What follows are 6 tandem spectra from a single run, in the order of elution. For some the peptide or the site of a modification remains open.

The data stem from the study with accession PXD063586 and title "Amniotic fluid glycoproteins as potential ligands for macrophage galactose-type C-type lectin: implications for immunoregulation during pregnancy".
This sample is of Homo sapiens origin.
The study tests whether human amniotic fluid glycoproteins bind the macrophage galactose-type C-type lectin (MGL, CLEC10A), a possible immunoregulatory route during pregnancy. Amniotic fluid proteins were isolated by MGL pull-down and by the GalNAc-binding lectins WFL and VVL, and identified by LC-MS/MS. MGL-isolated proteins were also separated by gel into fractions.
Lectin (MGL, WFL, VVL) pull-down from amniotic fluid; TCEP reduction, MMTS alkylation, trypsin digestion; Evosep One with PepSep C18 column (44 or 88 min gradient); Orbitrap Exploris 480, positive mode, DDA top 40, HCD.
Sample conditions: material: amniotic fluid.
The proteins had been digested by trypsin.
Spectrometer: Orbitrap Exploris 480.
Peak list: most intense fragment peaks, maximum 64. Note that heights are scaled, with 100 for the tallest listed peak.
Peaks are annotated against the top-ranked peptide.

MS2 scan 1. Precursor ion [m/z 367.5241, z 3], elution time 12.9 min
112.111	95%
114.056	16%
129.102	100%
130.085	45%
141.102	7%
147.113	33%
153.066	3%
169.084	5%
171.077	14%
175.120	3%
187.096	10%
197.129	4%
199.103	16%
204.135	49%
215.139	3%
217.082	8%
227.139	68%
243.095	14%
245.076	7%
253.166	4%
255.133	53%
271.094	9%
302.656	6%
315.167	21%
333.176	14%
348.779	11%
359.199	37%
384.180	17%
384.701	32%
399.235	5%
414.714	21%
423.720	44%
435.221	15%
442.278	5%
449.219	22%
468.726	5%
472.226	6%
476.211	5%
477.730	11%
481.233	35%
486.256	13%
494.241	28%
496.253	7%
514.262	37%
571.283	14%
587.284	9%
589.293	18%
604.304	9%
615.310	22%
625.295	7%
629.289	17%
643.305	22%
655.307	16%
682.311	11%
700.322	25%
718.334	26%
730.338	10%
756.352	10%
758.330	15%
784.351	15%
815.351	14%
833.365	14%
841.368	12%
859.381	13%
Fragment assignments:
- y1, 147.113
- y2, 204.135
- y3, 333.176
- y5, 604.304
- y5^2, 302.656
- y6^2, 359.199
- y7^2, 423.720
- y8^2, 481.233
- b2, 255.133
- b3, 384.180
- b6^2, 384.701
- b7^2, 449.219
- b8^2, 477.730
- y1-18, 129.102
- y1-17, 130.085
- y3-18, 315.167
- y5-17, 587.284
- y7-18^2, 414.714
- y8-18^2, 472.226
- b8-18^2, 468.726
- a1, 112.111
- a2, 227.139
- internal DE-28, 217.082
- internal DE, 245.076
- internal ELR, 399.235
- internal DELR, 514.262
Peptide matches:
- (+26)-LDELRDEGK	0.85

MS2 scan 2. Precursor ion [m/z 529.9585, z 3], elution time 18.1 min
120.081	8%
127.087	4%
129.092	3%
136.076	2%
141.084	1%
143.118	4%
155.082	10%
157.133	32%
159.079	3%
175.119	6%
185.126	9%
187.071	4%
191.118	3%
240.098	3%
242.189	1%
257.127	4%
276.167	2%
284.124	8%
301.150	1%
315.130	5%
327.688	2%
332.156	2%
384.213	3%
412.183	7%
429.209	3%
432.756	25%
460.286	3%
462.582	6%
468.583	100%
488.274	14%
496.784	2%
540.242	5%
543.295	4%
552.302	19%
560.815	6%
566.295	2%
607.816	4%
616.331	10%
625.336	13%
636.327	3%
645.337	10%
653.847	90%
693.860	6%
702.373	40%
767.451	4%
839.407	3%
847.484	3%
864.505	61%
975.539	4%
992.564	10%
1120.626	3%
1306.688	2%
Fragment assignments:
- y1, 175.119
- y2, 276.167
- y4, 460.286
- y5^2, 327.688
- y6, 767.451
- y7, 864.505
- y7^2, 432.756
- y8, 992.564
- y8^2, 496.784
- y9, 1120.626
- y9^2, 560.815
- y10^2, 625.336
- y11, 1306.688
- y11^2, 653.847
- y12^2, 702.373
- y12^3, 468.583
- b2, 185.126
- y7-17, 847.484
- y8-17, 975.539
- y8-17^2, 488.274
- y9-17^2, 552.302
- y10-18^2, 616.331
- y11-17^2, 645.337
- y12-17^2, 693.860
- a2, 157.133
- internal PG-28, 127.087
- internal PG, 155.082
- internal GE, 187.071
- internal QQ, 257.127
- internal PGE, 284.124
- internal GEQ, 315.130
- internal PGEQ, 412.183
- internal PGEQQ, 540.242
Peptide matches:
- ALPGEQQPLH(cam)ALTR	0.90

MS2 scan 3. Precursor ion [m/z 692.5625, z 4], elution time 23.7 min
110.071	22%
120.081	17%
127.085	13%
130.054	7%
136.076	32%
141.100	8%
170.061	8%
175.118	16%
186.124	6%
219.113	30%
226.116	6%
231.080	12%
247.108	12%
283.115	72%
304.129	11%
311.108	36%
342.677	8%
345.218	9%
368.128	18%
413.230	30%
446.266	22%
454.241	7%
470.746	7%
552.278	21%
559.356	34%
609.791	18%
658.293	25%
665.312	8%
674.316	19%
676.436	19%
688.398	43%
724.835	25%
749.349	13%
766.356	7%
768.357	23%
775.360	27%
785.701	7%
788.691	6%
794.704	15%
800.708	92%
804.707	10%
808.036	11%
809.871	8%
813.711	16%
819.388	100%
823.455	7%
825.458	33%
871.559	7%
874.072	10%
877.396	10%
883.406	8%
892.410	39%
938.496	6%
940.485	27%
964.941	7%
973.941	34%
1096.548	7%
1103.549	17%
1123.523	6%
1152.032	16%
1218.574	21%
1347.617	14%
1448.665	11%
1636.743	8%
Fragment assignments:
- y1, 175.118
- y5, 559.356
- y6, 688.398
- y7, 825.458
- y7^2, 413.230
- y8, 940.485
- y8^2, 470.746
- y9, 1103.549
- y9^2, 552.278
- y10, 1218.574
- y10^2, 609.791
- y11, 1347.617
- y11^2, 674.316
- y12, 1448.665
- y12^2, 724.835
- y13^2, 775.360
- y14, 1636.743
- y15^2, 892.410
- y16^2, 973.941
- y19^2, 1123.523
- y19^3, 749.349
- y20^2, 1152.032
- y20^3, 768.357
- y21^3, 800.708
- y23^3, 874.072
- b2, 311.108
- b3, 368.128
- y11-18^2, 665.312
- y13-18^2, 766.356
- y14-18^2, 809.871
- y15-18^2, 883.406
- y16-18^2, 964.941
- b2-64, 247.108
- b3-64, 304.129
- a2, 283.115
- internal PGGGK(cam), 454.241
- Imm-H, 110.071
- Imm-F, 120.081
- Imm-Y, 136.076
Peptide matches:
- M(ox)YGPGGGK(cam)YFSTTEDYDHEITGLR	0.70

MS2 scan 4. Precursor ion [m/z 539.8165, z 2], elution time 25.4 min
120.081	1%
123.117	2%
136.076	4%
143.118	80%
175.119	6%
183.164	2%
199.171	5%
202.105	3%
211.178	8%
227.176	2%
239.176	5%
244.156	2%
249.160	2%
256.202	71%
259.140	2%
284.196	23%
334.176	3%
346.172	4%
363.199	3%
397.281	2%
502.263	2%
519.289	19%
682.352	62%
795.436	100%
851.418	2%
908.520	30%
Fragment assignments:
- y1, 175.119
- y5, 682.352
- y6, 795.436
- y7, 908.520
- b3, 284.196
- b4, 397.281
- a2, 143.118
- a3, 256.202
- internal LL, 227.176
- Imm-Y, 136.076
Peptide matches:
- LGLLSYKD(me)R	0.70
- LGLLSYK(me)DR	0.15

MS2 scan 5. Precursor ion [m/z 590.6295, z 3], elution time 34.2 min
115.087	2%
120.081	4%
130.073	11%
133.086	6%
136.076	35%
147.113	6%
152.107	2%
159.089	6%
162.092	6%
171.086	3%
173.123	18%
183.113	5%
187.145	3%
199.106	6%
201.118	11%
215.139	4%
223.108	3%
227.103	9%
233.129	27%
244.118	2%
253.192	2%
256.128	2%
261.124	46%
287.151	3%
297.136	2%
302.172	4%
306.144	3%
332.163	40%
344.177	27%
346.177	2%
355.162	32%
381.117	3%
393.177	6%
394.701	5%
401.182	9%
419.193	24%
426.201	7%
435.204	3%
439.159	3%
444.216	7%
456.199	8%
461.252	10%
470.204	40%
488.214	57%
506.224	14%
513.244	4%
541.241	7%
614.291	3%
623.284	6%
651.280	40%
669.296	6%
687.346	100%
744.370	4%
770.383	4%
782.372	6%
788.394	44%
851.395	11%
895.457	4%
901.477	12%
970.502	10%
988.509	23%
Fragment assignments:
- y1, 147.113
- y3, 461.252
- y5, 687.346
- y5^2, 344.177
- y6, 788.394
- y6^2, 394.701
- y7, 901.477
- y8, 988.509
- b2, 261.124
- b3, 332.163
- b4, 419.193
- b5, 506.224
- b7, 782.372
- y6-18, 770.383
- y8-18, 970.502
- b4-18, 401.182
- b5-18, 488.214
- b6-18, 651.280
- b8-18, 851.395
- a1, 162.092
- a2, 233.129
- internal LT-28, 187.145
- internal LT, 215.139
- internal PE, 227.103
- internal SLT, 302.172
- internal PEQ, 355.162
- internal PEQW, 541.241
- Imm-Y, 136.076
- Imm-W, 159.089
Peptide matches:
- (+26)-YAASSYLSLTPEQWK	0.90

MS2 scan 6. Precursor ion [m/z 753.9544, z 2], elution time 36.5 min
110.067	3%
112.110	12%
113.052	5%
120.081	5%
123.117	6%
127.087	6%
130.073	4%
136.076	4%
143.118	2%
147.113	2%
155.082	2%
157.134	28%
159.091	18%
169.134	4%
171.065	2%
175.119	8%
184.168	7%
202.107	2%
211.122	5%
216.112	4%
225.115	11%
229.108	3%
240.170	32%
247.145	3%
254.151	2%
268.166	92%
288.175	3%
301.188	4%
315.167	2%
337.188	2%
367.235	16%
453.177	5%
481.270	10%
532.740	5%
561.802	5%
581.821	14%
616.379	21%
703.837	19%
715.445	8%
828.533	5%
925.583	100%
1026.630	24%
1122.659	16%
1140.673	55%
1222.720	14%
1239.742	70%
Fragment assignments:
- y1, 175.119
- y6, 616.379
- y7, 715.445
- y8, 828.533
- y9, 925.583
- y10, 1026.630
- y11, 1140.673
- y12, 1239.742
- b2, 268.166
- b3, 367.235
- y11-18, 1122.659
- y12-17, 1222.720
- a1, 112.110
- a2, 240.170
- internal VNT, 315.167
Peptide matches:
- (+26)-LQVNTPLVGASLLR	0.85